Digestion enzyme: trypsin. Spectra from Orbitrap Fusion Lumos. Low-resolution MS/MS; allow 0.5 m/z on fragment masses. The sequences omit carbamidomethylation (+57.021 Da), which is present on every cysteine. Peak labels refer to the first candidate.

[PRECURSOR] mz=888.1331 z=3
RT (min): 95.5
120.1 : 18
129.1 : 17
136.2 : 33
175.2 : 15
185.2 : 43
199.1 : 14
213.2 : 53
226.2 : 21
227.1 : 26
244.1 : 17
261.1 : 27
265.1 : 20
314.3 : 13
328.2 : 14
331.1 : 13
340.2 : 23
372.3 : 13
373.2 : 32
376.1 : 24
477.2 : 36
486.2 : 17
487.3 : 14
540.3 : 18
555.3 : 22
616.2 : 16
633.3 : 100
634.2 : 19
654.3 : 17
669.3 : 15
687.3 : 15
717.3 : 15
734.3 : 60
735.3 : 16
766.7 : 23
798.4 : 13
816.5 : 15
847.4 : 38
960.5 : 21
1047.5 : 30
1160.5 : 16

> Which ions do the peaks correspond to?
633.3,y5
734.3,y6
213.2,b2
185.2,a2
847.4,y7
477.2,b4
136.2,imm Y
1047.5,y9
261.1,y2
376.1,b3
766.7,y13++
960.5,y8
634.2,y5 13C
120.1,imm F
129.1,y1-H2O
244.1,y2-NH3
654.3,y11++
1160.5,y10
735.3,y6 13C
616.2,y5-NH3
669.3,b12-H2O++
717.3,y6-NH3
816.5,b7
798.4,b7-H2O

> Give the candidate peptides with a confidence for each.
VLYTPEIAENPQM(+15.99)LSLLTPFQNK
Confidence in the match: almost certain, 99%

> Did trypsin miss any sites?
The peptide contains none.